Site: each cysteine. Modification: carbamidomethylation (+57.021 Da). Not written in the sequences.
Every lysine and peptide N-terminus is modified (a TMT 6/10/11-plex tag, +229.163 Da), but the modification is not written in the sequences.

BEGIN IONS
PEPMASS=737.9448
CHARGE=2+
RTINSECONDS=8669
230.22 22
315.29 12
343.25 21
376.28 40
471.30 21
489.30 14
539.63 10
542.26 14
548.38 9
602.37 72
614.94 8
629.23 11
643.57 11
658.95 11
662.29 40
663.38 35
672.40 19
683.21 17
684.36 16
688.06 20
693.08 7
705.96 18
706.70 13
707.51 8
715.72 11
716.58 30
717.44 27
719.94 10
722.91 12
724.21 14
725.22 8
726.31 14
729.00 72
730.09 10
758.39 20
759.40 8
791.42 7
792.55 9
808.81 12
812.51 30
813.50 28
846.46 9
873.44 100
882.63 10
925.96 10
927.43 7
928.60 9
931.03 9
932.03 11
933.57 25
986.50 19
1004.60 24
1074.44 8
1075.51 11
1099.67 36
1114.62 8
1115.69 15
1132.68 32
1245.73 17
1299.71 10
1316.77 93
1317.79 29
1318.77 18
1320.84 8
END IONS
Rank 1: IQASEDLLK
Conf.: confident, 99%
Error: -3.9 ppm | Intensity explained: 45% | Backbone bonds with an ion: 8 of 8 | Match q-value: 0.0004 | Protein: Nucleoside diphosphate kinase A (Nme1, Q05982) | Species: Rattus norvegicus | Specificity: one end was not made by the enzyme | Residues the ladder does not order: none
Labelled peaks:
m/z 315.29: a1
m/z 343.25: b1
m/z 376.28: y1
m/z 471.30: b2
m/z 489.30: y2
m/z 542.26: b3
m/z 602.37: y3
m/z 629.23: b4
m/z 717.44: y4
m/z 729.00: precursor-H2O++
m/z 758.39: b5
m/z 759.40: b5 iso1
m/z 846.46: y5
m/z 873.44: b6
m/z 933.57: y6
m/z 986.50: b7
m/z 1004.60: y7
m/z 1099.67: b8
m/z 1114.62: y8-H2O
m/z 1132.68: y8

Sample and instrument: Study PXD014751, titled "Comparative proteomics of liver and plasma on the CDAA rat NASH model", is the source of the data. The analysed material came from Rattus norvegicus. Sample details: strain: Han Wistar (RjHan:WI); time: 12 weeks on diet; diet: CDAA and CSAA animals mixed in one TMT plex. The protease here was trypsin. Instrument used: Orbitrap Fusion Lumos. Fragmentation used: CID. Fragment masses are of low resolution, good to about 0.5 m/z.